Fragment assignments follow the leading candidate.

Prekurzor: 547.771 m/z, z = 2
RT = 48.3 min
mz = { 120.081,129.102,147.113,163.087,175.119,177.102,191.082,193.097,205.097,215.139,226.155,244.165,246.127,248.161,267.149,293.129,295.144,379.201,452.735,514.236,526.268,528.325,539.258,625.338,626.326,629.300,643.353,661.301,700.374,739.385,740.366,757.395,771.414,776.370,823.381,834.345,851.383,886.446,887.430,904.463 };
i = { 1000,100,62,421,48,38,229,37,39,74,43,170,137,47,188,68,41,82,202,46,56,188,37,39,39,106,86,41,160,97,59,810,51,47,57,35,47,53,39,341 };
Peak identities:
147.11  y1+
244.17  y2+
528.33  y5+
643.35  y6+
700.37  y7+
757.40  y8+
379.20  y8++
904.46  y9+
452.74  y9++
191.08  b1+
851.38  b8+
129.10  y1-H2O+
226.16  y2-H2O+
625.34  y6-H2O+
626.33  y6-NH3+
739.39  y8-H2O+
740.37  y8-NH3+
886.45  y9-H2O+
887.43  y9-NH3+
834.35  b8-NH3+
163.09  a1+
823.38  a8+
539.26  prec-NH3++
177.10  internal FG-CO
205.10  internal FG
120.08  imm(F)
Proposed peptide: (+43.01)-FFGGDRGAPK (99%)
PTMs: carbamylation on the N-terminus
Molecular formula: C49H71N15O14
Calculated monoisotopic mass: 1093.5305 Da
Bonds covered: 7 of 9
Protein: Myelin basic protein (MBP, P02686)
Residues: 178-187
Species: Homo sapiens
Measured neutral mass: 1093.527 Da
Residues whose order the peaks leave open: R6-A8

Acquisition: organism=Homo sapiens. Sample details: clinical group: histologically normal; time: adult; material: spinal cord; extract: basic reversed-phase peptide fractionation; method: basic reversed-phase fractionation, LTQ Orbitrap Elite; fraction: 16. Peptides were produced with trypsin as the protease. Tandem mass spectra were obtained by HCD.